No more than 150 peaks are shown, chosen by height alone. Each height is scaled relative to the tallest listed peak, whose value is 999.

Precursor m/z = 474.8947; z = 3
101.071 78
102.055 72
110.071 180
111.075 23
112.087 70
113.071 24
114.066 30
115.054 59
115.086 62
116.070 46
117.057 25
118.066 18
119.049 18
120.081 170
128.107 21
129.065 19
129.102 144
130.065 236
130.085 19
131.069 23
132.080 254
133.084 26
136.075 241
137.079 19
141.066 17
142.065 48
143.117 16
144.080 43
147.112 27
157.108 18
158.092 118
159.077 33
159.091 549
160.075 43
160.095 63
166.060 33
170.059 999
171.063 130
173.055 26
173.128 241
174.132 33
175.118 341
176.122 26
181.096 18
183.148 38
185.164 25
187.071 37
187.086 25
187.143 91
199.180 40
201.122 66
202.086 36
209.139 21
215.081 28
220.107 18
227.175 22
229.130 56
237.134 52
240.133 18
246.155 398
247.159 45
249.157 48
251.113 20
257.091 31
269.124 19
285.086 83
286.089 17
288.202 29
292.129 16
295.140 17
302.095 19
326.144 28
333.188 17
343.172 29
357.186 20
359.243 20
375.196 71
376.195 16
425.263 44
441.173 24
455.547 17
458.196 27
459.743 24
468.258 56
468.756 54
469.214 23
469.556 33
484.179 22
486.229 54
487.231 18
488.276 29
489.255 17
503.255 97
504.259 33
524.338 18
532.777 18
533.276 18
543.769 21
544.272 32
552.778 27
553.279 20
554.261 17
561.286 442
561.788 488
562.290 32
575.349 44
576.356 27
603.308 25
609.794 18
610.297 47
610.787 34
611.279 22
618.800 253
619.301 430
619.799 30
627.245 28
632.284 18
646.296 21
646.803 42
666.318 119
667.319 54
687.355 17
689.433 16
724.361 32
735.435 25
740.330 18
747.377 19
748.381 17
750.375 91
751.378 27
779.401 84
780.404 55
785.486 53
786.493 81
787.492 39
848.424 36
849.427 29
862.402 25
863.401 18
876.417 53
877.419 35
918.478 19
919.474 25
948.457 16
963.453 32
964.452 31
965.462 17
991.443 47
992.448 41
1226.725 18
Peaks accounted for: 175.12 (y1), 246.16 (y2), 375.20 (y3), 503.26 (y4), 666.32 (y5), 779.40 (y6), 468.26 (y7++), 532.78 (y8++), 561.29 (y9++), 618.80 (y10++), 157.11 (y1-H2O), 158.09 (y1-NH3), 229.13 (y2-NH3), 357.19 (y3-H2O), 486.23 (y4-NH3), 918.48 (y7-NH3), 459.74 (y7-NH3++), 552.78 (y9-NH3++), 609.79 (y10-H2O++), 627.25 (b5-NH3), 740.33 (b6-NH3), 302.10 (int. DGE), 343.17 (int. GER), 458.20 (int. DGER), 101.07 (imm. Q), 102.06 (imm. E), 112.09 (imm. R-NH3), 136.08 (imm. Y), 159.09 (imm. W), 137.08 (imm. Y M+1), 160.10 (imm. W M+1), 176.12 (y1 M+1), 247.16 (y2 M+1), 376.20 (y3 M+1), 468.76 (y7++ M+1), 487.23 (y4-NH3 M+1), 504.26 (y4 M+1), 533.28 (y8++ M+1), 553.28 (y9-NH3++ M+1), 561.79 (y9++ M+1), 562.29 (y9++ M+2), 667.32 (y5 M+1), 780.40 (y6 M+1)
Sequence: WDGERLYQEAR
Match probability: 0.99
Chemical formula: C62H91N19O20 | Calculated mass: 1421.6688 Da | Precursor error: -4.6 ppm | Share of listed intensity explained: 42% | Protein match: Myeloperoxidase (MPO, P05164) | Residues: 437-447 | Measured neutral mass: 1421.662 Da

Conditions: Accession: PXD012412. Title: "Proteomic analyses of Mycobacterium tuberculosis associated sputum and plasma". The study's record names Mycobacterium tuberculosis and Homo sapiens. Proteomic survey of sputum and blood plasma from people with active tuberculosis, latent tuberculosis and healthy individuals, aiming to find biomarkers that distinguish infection outcomes. Sample conditions: extract: FASP tryptic digest. Proteins were subjected to digestion with trypsin. Acquired on Q Exactive with HCD.